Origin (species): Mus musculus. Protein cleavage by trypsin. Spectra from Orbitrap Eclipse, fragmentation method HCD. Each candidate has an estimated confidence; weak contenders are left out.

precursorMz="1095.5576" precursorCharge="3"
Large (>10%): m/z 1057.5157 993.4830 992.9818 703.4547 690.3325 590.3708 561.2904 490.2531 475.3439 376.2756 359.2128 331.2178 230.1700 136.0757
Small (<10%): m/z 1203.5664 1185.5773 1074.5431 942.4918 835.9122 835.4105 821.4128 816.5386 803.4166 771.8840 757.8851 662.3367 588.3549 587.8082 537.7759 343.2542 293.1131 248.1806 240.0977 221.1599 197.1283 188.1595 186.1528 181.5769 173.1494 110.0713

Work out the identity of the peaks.
y1 +K[TMT6plex] 376.2756 | y2 +V 475.3439 | y3 +D 590.3708 | y4 +L 703.4547 | y5 +L 816.5386 | b1 +[TMT6plex]-E 359.2128 | b2 +M 490.2531 | b3 +A 561.2904 | b4 +E 690.3325 | b5 +I 803.4166 | b7 +RD 1074.5431 | b7²⁺ 537.7759 | b6-NH3 942.4918 | b7-NH3 1057.5157 | b8-NH3 1185.5773 | a1 331.2178 | a4 662.3367 | YE internal 293.1131 | imm(Y) 136.0757 | intact tag 230.1700

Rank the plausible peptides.
[TMT6plex]-EMAEIRDQM[Oxidation]QQQLSDYEQLLDVK[TMT6plex] (very strong, 99%)